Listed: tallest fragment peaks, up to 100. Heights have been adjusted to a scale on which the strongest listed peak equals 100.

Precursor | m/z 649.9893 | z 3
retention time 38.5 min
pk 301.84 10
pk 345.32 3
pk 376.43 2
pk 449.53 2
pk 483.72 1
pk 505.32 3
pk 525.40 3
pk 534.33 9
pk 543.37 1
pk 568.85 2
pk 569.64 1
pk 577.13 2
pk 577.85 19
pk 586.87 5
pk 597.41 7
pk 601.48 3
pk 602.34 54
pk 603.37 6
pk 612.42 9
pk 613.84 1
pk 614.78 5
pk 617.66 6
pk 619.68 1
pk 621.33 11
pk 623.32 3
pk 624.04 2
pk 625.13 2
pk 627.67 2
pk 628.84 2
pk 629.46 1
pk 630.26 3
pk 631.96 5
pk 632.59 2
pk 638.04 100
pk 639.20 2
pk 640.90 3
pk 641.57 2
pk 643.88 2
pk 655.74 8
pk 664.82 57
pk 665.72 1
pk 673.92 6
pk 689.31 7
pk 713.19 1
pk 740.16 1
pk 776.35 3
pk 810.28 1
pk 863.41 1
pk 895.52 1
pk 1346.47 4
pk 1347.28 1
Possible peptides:
1. [+229.1629]-DYSSQSSTSSSPEK[+229.1629] (confidence 0.99)
Modified residues: a TMT 6/10/11-plex tag on the N-terminus and a TMT 6/10/11-plex tag on K14; Chemical formula: C75[13C]8H132N18[15N]2O33; Share of listed intensity explained: 51%; Residues the ladder does not order: D1-S9, E13-K14
Fragment matches:
* 301.84 = y3²⁺
* 505.32 = y2
* 534.33 = b8-H2O²⁺
* 577.85 = b9-H2O²⁺
* 586.87 = b9²⁺
* 602.34 = y3
* 603.37 = y3 M+1
* 621.33 = b10-H2O²⁺
* 630.26 = b10²⁺
* 664.82 = b11-H2O²⁺
* 673.92 = b11²⁺
* 689.31 = y4
* 776.35 = y5
* 1346.47 = b11
* 1347.28 = b11 M+1

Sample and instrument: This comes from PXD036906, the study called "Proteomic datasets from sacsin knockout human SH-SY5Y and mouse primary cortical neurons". Organism of origin: Mus musculus. enzyme=trypsin. These are CID spectra. Expect fragment mass errors of up to 0.5 m/z.